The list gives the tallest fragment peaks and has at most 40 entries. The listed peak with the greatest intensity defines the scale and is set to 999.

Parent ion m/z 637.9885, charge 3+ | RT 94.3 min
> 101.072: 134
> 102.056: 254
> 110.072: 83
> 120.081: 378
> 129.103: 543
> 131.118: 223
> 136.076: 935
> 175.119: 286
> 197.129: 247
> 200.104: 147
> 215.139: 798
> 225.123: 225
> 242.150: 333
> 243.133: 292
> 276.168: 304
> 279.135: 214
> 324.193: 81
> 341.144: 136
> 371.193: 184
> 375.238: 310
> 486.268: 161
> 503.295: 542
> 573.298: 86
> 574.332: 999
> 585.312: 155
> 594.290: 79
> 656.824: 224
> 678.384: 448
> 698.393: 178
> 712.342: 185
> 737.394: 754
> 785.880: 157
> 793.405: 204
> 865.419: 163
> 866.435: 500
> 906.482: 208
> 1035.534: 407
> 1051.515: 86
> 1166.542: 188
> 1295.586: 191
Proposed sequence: ELVFKEDGQEYAQVTR
Conf.: very strong
Chemical formula: C84H130N22O29; Calculated monoisotopic mass: 1910.9374 Da; Matched intensity: 66%; Bond coverage: 13 of 15; Observed mass: 1910.944 Da; Residues the ladder does not order: E1-L2, G8-Q9
Ions assigned:
- immonium Q, 101.07
- a1, 102.06
- immonium F, 120.08
- immonium Y, 136.08
- y1, 175.12
- int. AQ, 200.10
- a2, 215.14
- b2-H2O, 225.12
- b2, 243.13
- y2, 276.17
- b3-H2O, 324.19
- y3, 375.24
- y4-NH3, 486.27
- y4, 503.30
- y5, 574.33
- y12++, 712.34
- y6, 737.39
- y13++, 785.88
- y7, 866.44
- y9, 1051.52
- y10, 1166.54
- y11, 1295.59

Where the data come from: Proteins were digested with trypsin. The instrument in this experiment was Q Exactive.